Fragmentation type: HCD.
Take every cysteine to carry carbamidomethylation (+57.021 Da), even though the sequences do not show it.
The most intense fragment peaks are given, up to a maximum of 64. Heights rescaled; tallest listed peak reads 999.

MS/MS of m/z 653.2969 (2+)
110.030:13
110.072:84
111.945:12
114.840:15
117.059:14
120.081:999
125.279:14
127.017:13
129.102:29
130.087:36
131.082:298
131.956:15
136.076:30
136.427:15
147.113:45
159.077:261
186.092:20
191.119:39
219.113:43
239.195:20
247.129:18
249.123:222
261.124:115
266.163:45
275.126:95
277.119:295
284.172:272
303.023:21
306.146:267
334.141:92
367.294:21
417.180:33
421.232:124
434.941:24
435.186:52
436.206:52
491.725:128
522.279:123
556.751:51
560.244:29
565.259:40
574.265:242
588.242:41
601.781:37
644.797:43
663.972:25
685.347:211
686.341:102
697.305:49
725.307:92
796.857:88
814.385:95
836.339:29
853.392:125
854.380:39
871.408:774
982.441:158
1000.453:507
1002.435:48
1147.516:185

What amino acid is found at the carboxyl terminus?
Lysine (K)

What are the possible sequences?
- SAFEGEYTHHK: 99%

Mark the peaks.
ion	m/z
immonium H	110.072
immonium F	120.081
y1-H2O	129.102
y1-NH3	130.087
a2	131.082
immonium Y	136.076
y1	147.113
b2	159.077
internal AF-CO	191.119
internal AF	219.113
internal HH-CO	247.129
internal FE-CO	249.123
y2-H2O	266.163
internal HH	275.126
internal FE	277.119
y2	284.172
b3	306.146
internal FEG	334.141
b4-H2O	417.180
y3	421.232
b4	435.186
y7 2+	436.206
y8-H2O 2+	491.725
y4	522.279
y9-H2O 2+	565.259
y9 2+	574.265
y5	685.347
y6	814.385
y7-H2O	853.392
y7-NH3	854.380
y7	871.408
y8-H2O	982.441
y8	1000.453
y9	1147.516